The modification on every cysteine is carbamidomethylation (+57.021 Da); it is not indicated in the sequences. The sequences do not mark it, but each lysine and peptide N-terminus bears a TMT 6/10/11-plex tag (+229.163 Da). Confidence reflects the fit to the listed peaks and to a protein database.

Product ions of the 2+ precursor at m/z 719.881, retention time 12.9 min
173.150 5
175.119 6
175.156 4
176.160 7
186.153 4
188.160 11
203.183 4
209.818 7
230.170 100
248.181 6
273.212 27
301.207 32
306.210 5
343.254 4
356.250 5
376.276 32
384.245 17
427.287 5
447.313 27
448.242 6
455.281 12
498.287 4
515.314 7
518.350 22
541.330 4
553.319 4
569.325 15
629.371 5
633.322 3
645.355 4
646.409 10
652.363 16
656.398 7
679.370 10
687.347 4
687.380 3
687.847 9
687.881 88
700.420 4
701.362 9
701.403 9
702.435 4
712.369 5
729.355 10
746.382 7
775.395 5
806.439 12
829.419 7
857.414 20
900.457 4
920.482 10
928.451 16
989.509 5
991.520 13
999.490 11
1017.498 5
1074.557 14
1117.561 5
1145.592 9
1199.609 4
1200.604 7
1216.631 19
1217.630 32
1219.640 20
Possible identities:
* AM[Oxidation]ANCQAAK, high
Modified residues: oxidation on M2 | Elemental formula: C53[13C]8H105N15[15N]2O18S2 | Bonds covered: 8 of 8 | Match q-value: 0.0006 | From protein: Fructose-bisphosphate aldolase B (ALDOB, P05062) | Location: 332-340 | Measured neutral mass: 1437.747 Da
What each peak is: y1 at 376.276, y2 at 447.313, y3 at 518.350, y4 at 646.409, y5 at 806.439, y6 at 920.482, y7 at 991.520, b1 at 301.207, b2 at 448.242, b4 at 633.322, y8-CH4SO at 1074.557, b2-CH4SO at 384.245, b3-CH4SO at 455.281, b4-CH4SO at 569.325, b5-CH4SO at 729.355, b6-CH4SO at 857.414, b7-CH4SO at 928.451, b8-CH4SO at 999.490, a1 at 273.212, prec-CH4SO(2+) at 687.881, intact tag at 230.170

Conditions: The specimen is from Homo sapiens. The protease here was trypsin. Instrument: Q Exactive HF, HCD.